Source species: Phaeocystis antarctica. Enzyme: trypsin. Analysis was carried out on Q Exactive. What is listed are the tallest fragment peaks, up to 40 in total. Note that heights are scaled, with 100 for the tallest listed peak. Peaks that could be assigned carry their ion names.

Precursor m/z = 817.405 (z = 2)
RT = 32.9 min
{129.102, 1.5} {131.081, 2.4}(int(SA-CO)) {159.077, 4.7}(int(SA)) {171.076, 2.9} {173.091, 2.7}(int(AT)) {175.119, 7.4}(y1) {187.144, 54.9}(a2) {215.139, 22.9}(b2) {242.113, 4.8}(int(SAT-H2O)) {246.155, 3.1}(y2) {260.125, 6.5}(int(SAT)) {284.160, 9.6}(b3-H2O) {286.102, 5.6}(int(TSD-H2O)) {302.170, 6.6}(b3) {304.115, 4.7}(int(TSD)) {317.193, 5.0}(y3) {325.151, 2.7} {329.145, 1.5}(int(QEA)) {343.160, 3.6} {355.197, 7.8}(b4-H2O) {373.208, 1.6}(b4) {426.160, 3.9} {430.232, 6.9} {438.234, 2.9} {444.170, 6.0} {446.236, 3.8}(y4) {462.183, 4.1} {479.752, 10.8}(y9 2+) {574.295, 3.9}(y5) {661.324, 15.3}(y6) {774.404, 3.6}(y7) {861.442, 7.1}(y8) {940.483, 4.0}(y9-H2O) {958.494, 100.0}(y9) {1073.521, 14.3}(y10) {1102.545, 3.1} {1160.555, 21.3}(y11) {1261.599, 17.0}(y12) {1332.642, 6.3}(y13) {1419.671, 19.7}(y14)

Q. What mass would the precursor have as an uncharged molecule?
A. Using (m/z − 1.00728) × 2, the mass is 1632.795 Da.

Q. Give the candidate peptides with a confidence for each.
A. TISATSDPSLSQEAAR (prob. 99%)

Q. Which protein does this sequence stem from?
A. Uncharacterized protein (PANT1444_LOCUS20077, A0A7S0I3B6), residues 89 to 104.

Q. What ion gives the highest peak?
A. The peak at m/z 958.494 is assigned to y9, which represents the last 9 residues (PSLSQEAAR), charge 1+.

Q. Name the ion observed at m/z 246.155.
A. The ion observed at m/z 246.155 is y2. It represents the last 2 residues (AR), charge 1+.